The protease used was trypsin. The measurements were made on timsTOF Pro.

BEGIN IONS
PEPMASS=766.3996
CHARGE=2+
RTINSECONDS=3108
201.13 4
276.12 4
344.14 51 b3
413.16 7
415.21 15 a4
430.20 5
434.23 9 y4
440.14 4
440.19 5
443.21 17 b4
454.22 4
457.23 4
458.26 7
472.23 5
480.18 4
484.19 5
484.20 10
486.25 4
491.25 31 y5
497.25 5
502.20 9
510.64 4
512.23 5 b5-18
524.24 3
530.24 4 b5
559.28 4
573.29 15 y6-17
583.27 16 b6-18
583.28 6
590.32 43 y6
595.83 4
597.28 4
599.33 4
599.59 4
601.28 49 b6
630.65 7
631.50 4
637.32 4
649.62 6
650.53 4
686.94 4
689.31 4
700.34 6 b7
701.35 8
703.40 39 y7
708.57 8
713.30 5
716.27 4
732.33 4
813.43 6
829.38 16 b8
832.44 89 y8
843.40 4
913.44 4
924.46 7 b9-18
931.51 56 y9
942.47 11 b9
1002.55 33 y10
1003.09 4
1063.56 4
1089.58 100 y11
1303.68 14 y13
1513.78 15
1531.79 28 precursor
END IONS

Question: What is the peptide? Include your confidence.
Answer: VEDVSAVEIVGGTTR, 99%

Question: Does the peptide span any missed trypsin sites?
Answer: Missed sites: 0.

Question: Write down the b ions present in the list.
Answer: b3, b4, b5, b6, b7, b8 and b9.

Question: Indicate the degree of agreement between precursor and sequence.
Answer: The calculated m/z comes out at 766.4018, for an error of -2.8 ppm.